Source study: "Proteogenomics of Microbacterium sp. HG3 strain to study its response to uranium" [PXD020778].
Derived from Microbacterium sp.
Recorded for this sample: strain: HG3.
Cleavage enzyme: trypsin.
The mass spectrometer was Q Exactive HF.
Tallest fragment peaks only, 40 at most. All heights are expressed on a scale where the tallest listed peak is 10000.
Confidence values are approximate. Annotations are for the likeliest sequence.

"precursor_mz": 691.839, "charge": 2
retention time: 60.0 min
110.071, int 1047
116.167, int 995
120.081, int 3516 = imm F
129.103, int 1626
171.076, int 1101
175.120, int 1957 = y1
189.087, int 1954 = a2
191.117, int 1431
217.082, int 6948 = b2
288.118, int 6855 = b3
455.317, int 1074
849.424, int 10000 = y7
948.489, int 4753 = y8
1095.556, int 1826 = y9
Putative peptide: SEAFVGNDQFLR, 0.90
Modified residues: none
Formula: C61H91N17O20
Calculated monoisotopic mass: 1381.6626 Da
Neutral mass: 1381.663 Da
Residues the ladder does not order: S1-E2, G6-L11